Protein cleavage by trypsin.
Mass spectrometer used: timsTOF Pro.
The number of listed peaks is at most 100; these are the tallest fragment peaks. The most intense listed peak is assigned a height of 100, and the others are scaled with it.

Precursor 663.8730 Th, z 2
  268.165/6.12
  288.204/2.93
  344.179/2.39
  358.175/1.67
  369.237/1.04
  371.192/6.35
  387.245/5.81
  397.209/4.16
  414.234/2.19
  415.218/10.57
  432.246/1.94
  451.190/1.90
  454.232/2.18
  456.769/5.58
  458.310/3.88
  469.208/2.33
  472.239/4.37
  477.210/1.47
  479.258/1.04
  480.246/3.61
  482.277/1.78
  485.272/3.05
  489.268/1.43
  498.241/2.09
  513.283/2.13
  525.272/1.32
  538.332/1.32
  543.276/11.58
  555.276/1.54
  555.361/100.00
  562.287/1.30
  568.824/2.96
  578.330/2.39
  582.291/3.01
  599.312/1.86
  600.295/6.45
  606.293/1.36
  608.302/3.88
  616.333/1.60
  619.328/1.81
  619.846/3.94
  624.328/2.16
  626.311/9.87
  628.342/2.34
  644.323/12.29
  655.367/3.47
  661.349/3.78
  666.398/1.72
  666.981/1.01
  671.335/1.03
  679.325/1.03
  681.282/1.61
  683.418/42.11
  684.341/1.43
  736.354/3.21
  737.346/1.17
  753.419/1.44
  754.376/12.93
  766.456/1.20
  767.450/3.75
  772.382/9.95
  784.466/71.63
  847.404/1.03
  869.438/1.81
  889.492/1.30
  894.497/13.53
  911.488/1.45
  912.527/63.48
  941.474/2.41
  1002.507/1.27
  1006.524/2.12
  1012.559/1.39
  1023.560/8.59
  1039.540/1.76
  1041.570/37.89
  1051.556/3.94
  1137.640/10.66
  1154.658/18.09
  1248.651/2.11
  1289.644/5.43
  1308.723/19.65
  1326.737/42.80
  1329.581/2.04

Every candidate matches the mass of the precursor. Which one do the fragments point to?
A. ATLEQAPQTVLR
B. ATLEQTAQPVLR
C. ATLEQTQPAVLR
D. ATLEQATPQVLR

C (ATLEQTQPAVLR). Totals of matched b and y ions: 10 for A, 12 for B, 15 for C and 10 for D.

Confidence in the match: 99%
Assignments: 555.361 [y5] | 784.466 [y7] | 912.527 [y8] | 1326.737 [precursor] | 683.418 [y6] | 1041.570 [y9] | 1154.658 [y10] | 754.376 [b7-H2O] | 644.323 [b6] | 543.276 [b5] | 1137.640 [y10-NH3] | 415.218 [b4] | 772.382 [b7] | 626.311 [b6-H2O] | 1023.560 [y9-H2O] | 371.192 [LEQ internal] | 268.165 [b3-H2O] | 456.769 [y8(2+)] | 472.239 [TLEQ internal] | 397.209 [b4-H2O] | 619.846 [y11-NH3(2+)] | 458.310 [y4] | 767.450 [y7-NH3] | 655.367 [precursor-NH3(2+)] | 568.824 [y10-H2O(2+)] | 288.204 [y2] | 344.179 [TLE internal] | 869.438 [b8] | 1039.540 [b10] | 666.398 [y6-NH3] | 616.333 [a6] | 525.272 [b5-H2O] | 538.332 [y5-NH3] | 766.456 [y7-H2O]